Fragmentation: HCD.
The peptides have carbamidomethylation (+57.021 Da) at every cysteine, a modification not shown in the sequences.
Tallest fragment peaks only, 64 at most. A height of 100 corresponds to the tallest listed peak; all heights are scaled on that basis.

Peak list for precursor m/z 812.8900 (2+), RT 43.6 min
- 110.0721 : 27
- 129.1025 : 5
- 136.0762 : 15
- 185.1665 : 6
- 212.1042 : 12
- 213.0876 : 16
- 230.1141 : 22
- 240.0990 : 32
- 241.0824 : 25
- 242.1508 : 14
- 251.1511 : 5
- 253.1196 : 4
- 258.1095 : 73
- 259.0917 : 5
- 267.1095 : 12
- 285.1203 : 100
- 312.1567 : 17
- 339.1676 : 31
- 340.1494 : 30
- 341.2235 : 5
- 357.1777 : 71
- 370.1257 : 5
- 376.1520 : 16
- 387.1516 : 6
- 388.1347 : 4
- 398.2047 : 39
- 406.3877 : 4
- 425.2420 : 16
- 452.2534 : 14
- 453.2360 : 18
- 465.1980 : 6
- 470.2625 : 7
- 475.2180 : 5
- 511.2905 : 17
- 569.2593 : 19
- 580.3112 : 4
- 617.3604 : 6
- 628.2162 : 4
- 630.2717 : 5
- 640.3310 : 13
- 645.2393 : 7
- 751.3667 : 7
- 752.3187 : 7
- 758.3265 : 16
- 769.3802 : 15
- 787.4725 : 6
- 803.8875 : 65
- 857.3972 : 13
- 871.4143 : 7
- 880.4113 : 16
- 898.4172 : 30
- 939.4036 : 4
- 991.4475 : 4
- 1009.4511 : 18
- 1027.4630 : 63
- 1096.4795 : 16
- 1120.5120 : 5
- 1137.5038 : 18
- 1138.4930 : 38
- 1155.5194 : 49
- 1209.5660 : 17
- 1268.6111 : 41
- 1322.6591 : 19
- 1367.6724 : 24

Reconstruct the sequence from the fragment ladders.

Converting the precursor at m/z 812.8900 (2+) to neutral mass gives 1623.765 Da.

Reading the y ions from the C-terminus, with water plus a proton (19.018) as the start:
y2 285.1203: +266.1025 = possibly E + H (order not shown)
y3 398.2047: +113.0844 = L/I
y4 511.2905: +113.0858 = L/I
y5 640.3310: +129.0405 = E
y6 769.3802: +129.0492 = E
y7 898.4172: +129.0370 = E
y8 1027.4630: +129.0458 = E
y9 1155.5194: +128.0564 = Q
y10 1268.6111: +113.0917 = L/I
y11 1367.6724: +99.0613 = V
MH+ exceeds the last y ion by 257.10, corresponding to possibly A + W, or C(+57.02) + P, or E + Q (order not shown)

Reading the b ions from the N-terminus, with a proton (1.007) as the start:
b2 258.1095: +257.1022 = possibly A + W, or C(+57.02) + P, or E + Q (order not shown)
b3 357.1777: +99.0682 = V
b4 470.2625: +113.0848 = L/I

Reading, N- to C-terminus: (257.1022 Da)VLQEEEELL(266.1025 Da) (unresolved stretches are given as masses). Any L could be I.

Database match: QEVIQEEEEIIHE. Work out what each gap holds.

The gap of 257.1022 is QE, calculated 257.101.
The gap of 266.1025 is HE, calculated 266.102.
Total: 1623.763 Da calculated, 1623.765 Da from the precursor.

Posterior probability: 99%
Peak labels:
110.0721,Imm-H
230.1141,a2
240.0990,b2-H2O
241.0824,b2-NH3
242.1508,IQ internal
251.1511,IH internal
258.1095,b2
259.0917,EE internal
267.1095,y2-H2O
285.1203,y2
339.1676,b3-H2O
340.1494,b3-NH3
357.1777,b3
370.1257,EEE-H2O internal
387.1516,QEE internal
388.1347,EEE internal
398.2047,y3
452.2534,b4-H2O
453.2360,b4-NH3
470.2625,b4
511.2905,y4
569.2593,y9-H2O(2+)
580.3112,b5-H2O
640.3310,y5
751.3667,y6-H2O
769.3802,y6
803.8875,p-H2O(2+)
880.4113,y7-H2O
898.4172,y7
1009.4511,y8-H2O
1027.4630,y8
1096.4795,b9-H2O
1137.5038,y9-H2O
1138.4930,y9-NH3
1155.5194,y9
1209.5660,b10-H2O
1268.6111,y10
1322.6591,b11-H2O
1367.6724,y11